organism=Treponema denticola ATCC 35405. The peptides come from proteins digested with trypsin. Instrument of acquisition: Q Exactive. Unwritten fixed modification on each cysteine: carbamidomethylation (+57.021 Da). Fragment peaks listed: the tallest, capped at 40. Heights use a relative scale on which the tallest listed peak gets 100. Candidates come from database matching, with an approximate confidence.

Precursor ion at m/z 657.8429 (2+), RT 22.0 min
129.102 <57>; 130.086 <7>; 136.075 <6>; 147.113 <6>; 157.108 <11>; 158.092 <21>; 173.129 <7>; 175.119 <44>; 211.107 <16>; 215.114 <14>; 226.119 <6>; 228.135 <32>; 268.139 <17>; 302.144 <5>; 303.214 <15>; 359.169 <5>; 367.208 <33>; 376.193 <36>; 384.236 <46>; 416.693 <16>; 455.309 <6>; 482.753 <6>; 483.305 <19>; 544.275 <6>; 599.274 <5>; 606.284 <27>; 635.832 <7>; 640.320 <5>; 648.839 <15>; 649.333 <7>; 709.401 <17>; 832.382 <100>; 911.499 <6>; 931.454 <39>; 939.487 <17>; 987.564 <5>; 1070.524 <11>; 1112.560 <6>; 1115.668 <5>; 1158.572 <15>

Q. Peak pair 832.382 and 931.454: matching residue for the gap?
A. Difference 99.072, in line with valine (V) (residue mass 99.068).

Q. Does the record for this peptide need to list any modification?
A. None.

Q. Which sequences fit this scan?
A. VQRVPETEGSGR [99%]

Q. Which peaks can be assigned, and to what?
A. 175.12 -> y1+, 376.19 -> y4+, 606.28 -> y6+, 832.38 -> y8+, 416.69 -> y8++, 931.45 -> y9+, 544.28 -> y10++, 228.14 -> b2+, 384.24 -> b3+, 483.31 -> b4+, 709.40 -> b6+, 939.49 -> b8+, 157.11 -> y1-H2O+, 158.09 -> y1-NH3+, 215.11 -> y2-NH3+, 302.14 -> y3-NH3+, 359.17 -> y4-NH3+, 1070.52 -> y10-NH3+, 211.11 -> b2-NH3+, 367.21 -> b3-NH3+, 455.31 -> a4+, 911.50 -> a8+, 648.84 -> precursor-H2O++, 649.33 -> precursor-NH3++

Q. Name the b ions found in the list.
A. b2, b3, b4, b6 and b8.